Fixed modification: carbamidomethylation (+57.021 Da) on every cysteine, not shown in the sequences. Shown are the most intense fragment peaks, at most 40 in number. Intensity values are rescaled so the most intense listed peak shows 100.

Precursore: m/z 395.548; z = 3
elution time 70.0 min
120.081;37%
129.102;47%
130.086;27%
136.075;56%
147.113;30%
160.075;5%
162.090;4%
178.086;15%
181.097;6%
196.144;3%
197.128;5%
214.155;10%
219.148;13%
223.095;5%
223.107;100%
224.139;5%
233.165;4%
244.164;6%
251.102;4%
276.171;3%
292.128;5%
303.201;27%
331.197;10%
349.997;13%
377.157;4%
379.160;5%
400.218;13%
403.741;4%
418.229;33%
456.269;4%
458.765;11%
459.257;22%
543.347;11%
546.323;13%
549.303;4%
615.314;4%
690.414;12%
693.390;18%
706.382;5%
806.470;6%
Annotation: 147.113 [y_1], 303.201 [y_3], 418.229 [y_4], 546.323 [y_5], 693.390 [y_6], 806.470 [y_7], 403.741 [y_7²⁺], 549.303 [y_9²⁺], 251.102 [b_2], 379.160 [b_3], 129.102 [y_1-H2O], 130.086 [y_1-NH3], 400.218 [y_4-H2O], 458.765 [y_8-H2O²⁺], 459.257 [y_8-NH3²⁺], 223.107 [a_2], 276.171 [int FK], 292.128 [int YQ], 120.081 [imm(F)], 136.075 [imm(Y)]
Proposed sequence: SYQLFKDGVK, probability 99%
PTMs: none
Chemical formula: C55H85N13O16
Intensity explained: 77%
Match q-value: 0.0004
From protein: OorC subunit of 2-oxoglutarate:acceptor oxidoreductase (NAMH_1226, B9L5I1)
Neutral mass: 1183.622 Da

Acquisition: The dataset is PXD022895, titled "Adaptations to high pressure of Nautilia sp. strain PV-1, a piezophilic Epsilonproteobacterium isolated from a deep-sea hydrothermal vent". Sample source (organism): Nautilia sp. PV-1. The study examines how hydrostatic pressure affects protein expression in a piezophilic, thermophilic, chemolithoautotrophic deep-sea vent bacterium. Cells were grown in a high-pressure continuous culture at high pressure (20 MPa) and low pressure, and in low-pressure batch culture, and compared by label-free spectral-counting proteomics with two biological and two technical replicates. Experimental condition: strain: PV-1; material: cells; genome: NZ_CP026530. Proteins were digested with trypsin. The mass spectrometer was Q Exactive HF.